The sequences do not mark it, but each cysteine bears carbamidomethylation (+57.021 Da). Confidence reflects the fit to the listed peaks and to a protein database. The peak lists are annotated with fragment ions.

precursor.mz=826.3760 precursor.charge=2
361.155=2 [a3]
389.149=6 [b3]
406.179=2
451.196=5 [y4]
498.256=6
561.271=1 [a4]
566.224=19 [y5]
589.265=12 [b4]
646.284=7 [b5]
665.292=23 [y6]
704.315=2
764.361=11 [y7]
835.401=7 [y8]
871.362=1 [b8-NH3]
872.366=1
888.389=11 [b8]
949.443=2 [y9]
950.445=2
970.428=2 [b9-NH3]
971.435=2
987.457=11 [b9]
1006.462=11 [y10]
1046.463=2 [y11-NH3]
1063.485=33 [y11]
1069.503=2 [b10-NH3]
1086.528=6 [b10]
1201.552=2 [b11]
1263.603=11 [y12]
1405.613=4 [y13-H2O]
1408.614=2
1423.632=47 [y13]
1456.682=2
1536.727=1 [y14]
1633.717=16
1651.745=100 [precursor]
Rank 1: DICK(lac)GGNAVVDGCSK (medium)
Measured neutral mass: 1650.737 Da

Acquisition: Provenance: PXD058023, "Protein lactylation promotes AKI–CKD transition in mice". The sample was sourced from Mus musculus. For digestion, trypsin was used. Measurements were performed with timsTOF Pro as the instrument. Peaks come from MaxQuant's processed lists, in which most multiply charged fragments are given as 1+.